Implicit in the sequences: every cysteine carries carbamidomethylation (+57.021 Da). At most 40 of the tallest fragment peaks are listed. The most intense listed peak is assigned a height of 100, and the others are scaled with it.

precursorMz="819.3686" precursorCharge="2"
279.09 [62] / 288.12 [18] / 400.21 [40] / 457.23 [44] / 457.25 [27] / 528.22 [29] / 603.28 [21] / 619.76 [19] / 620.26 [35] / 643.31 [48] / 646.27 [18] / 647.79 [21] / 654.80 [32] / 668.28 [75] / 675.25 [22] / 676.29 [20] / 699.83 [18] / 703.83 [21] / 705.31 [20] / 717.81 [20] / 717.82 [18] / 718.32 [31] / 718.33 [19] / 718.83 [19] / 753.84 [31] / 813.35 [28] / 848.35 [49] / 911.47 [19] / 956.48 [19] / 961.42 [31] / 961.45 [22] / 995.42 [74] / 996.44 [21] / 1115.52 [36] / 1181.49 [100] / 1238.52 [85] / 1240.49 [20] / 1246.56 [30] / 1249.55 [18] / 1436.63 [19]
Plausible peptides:
#1 DYLMSTHFWGPVAN: secure
Elemental formula: C76H104N18O21S
Monoisotopic mass: 1636.7344 Da
Error: -7.2 ppm
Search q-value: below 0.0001
Neutral mass: 1636.723 Da
Residues the ladder does not order: D1-Y2, S5-H7, A13-N14
Matched peaks: b9 1181.49; b10 1238.52; b11^2 668.28; b8 995.42; b2 279.09; b7 848.35; y6 643.31; y5 457.23; y4 400.21; y10 1115.52; b12^2 isotope 718.32; y11 1246.56; b10^2 619.76; b12^2 717.82

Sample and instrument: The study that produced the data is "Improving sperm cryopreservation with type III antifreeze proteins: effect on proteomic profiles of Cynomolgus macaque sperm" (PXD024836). Recorded for this sample: organism: Macaca fascicularis; material: sperm. Protein cleavage by trypsin. The data come from timsTOF Pro.